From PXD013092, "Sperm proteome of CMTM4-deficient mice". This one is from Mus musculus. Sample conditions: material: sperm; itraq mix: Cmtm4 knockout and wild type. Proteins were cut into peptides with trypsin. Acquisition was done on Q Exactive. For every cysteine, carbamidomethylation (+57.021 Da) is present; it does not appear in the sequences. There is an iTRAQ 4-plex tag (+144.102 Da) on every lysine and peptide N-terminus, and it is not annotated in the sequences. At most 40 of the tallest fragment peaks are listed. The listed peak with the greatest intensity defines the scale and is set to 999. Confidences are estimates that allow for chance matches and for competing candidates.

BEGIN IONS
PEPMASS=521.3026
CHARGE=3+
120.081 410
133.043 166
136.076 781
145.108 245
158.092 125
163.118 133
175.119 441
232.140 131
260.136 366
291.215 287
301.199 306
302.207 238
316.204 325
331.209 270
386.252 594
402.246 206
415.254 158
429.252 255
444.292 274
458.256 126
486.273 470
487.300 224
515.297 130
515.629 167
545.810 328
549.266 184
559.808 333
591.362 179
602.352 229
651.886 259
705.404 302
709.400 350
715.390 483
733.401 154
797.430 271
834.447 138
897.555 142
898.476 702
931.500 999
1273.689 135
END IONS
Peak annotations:
  175.119 y1 +R
  232.140 y2 +G
  331.209 y3 +V
  444.292 y4 +L
  591.362 y5 +F
  705.404 y6 +N
  834.447 y7 +E
  931.500 y8 +P
  602.352 y9++ +K
  651.886 y10++ +V
  260.136 b1 +D
  316.204 b3++ +VK
  429.252 b5++ +PE
  486.273 b6++ +N
  559.808 b7++ +F
  158.092 y1-NH3
  515.297 parent-H2O+++
  515.629 parent-NH3+++
  120.081 imm(F)
  145.108 intact tag
Plausible peptides:
1) DVKPENFLVGR	confident, 99%
Calculated mass: 1560.8868 Da
Matched intensity: 50%
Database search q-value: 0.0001